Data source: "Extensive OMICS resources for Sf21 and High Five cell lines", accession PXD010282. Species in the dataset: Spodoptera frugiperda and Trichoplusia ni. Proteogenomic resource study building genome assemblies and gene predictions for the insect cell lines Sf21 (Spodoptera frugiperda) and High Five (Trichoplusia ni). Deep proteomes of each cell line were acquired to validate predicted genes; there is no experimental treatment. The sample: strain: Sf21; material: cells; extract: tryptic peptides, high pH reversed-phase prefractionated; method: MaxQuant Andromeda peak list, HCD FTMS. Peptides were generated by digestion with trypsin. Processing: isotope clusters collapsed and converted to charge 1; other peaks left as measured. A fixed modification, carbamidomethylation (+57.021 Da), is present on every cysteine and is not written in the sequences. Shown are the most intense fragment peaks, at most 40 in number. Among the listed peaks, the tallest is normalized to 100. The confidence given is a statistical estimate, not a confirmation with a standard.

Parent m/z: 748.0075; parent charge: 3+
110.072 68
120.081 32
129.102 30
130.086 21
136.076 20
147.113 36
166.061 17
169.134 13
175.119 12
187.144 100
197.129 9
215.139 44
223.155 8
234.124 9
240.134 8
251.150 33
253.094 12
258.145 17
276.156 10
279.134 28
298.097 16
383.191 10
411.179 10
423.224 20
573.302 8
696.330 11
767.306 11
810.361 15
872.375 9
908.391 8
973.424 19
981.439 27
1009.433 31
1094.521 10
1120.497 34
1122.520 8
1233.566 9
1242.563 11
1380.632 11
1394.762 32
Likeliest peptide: TLVCHTCHIFYNSGEFEK (prob. 99%)
Precursor mass error: +1.1 ppm; Explained intensity: 76%; Precursor neutral mass: 2241.001 Da
Assigned peaks:
110.072 68 immonium H
120.081 32 immonium F
129.102 30 y1-H2O
130.086 21 y1-NH3
136.076 20 immonium Y
147.113 36 y1
166.061 17 n/a
169.134 13 n/a
175.119 12 n/a
187.144 100 a2
197.129 9 b2-H2O
215.139 44 b2
223.155 8 internal HI-CO
234.124 9 n/a
240.134 8 n/a
251.150 33 internal HI
253.094 12 n/a
258.145 17 y2-H2O
276.156 10 y2
279.134 28 n/a
298.097 16 internal CH
383.191 10 n/a
411.179 10 internal CHI
423.224 20 y3
573.302 8 n/a
696.330 11 n/a
767.306 11 n/a
810.361 15 y7
872.375 9 b7
908.391 8 n/a
973.424 19 y8
981.439 27 a8
1009.433 31 b8
1094.521 10 a9
1120.497 34 y9
1122.520 8 b9
1233.566 9 y10
1242.563 11 n/a
1380.632 11 n/a
1394.762 32 n/a